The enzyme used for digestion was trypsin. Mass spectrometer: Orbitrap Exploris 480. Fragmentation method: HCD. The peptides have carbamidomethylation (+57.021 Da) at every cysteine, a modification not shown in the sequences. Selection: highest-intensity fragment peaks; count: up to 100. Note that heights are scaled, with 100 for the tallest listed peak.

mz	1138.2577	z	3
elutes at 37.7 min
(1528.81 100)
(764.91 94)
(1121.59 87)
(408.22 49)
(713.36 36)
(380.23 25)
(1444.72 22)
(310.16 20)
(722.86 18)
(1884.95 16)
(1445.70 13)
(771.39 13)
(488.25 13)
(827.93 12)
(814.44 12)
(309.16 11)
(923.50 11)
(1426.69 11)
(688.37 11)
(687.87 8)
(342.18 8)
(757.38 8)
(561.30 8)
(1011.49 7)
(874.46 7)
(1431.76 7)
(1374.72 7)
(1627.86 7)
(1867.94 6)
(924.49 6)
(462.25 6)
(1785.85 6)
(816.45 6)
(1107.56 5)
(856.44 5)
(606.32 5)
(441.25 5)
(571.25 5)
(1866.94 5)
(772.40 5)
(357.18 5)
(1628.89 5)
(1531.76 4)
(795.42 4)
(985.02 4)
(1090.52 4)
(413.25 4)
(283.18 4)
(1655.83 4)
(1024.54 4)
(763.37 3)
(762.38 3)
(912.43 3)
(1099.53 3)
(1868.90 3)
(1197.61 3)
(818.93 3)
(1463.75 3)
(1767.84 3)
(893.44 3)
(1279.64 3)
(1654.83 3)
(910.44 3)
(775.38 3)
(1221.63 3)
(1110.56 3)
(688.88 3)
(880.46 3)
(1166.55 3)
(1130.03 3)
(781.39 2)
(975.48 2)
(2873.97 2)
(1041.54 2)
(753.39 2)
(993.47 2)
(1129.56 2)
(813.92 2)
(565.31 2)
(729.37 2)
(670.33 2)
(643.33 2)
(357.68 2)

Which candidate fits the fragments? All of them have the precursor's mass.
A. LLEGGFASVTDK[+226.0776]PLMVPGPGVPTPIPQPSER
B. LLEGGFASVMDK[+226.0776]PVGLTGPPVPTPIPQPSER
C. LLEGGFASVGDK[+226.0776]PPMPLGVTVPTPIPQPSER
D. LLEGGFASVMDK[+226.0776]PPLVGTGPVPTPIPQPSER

A = LLEGGFASVTDK[+226.0776]PLMVPGPGVPTPIPQPSER. Compare the matched b and y ions: 26 for A, 10 for B, 10 for C and 13 for D.

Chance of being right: 0.90
Peak labels: 1528.81 is y_15; 764.91 is y_15++; 1121.59 is y_10; 408.22 is int(PGPGV); 713.36 is y_6; 1444.72 is b_12; 722.86 is b_12++; 1884.95 is b_16; 771.39 is b_13++; 488.25 is y_4; 827.93 is b_14++; 814.44 is y_16++; 309.16 is int(PGPG); 923.50 is y_8; 1426.69 is b_12-H2O; 688.37 is b_7; 687.87 is y_13++; 342.18 is int(PLM); 757.38 is b_8-H2O; 561.30 is y_10++; 1011.49 is b_18-NH3++; 874.46 is b_9; 1431.76 is y_14; 1374.72 is y_13; 1627.86 is y_16; 1867.94 is b_16-NH3; 462.25 is y_8++; 856.44 is b_9-H2O; 441.25 is int(PLMV); 571.25 is int(TDK[+226.0776]); 1866.94 is b_16-H2O; 357.18 is y_6++; 985.02 is y_19++; 1090.52 is b_11; 1655.83 is b_14 M+1; 1024.54 is y_9; 762.38 is b_13-H2O++; 818.93 is b_14-H2O++; 1463.75 is y_26-NH3++; 893.44 is b_15++; 1654.83 is b_14